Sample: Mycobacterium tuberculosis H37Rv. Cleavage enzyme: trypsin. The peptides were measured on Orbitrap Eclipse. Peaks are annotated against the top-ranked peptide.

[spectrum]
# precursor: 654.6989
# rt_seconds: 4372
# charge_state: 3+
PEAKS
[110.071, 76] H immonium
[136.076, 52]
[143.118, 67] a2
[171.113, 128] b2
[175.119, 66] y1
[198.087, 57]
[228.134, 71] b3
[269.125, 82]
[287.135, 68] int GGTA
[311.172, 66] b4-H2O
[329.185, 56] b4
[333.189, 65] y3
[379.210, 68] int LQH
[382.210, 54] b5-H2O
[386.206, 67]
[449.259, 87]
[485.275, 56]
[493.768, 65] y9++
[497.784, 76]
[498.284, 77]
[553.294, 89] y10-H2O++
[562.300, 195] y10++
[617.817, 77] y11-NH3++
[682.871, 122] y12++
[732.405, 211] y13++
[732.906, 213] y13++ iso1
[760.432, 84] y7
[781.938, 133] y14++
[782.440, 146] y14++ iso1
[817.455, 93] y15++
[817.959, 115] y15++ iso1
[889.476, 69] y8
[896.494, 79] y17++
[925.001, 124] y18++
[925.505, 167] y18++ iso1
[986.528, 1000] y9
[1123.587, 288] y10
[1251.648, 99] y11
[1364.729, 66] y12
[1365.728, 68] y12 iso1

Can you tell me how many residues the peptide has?
It has 19 residues.

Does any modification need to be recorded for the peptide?
No, there is none to report.

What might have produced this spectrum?
LGGTAVVLQHPESQVLGTR - 0.99

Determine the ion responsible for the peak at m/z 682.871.
m/z 682.871 is due to y12++, that is, the last 12 residues (LQHPESQVLGTR), charge 2+.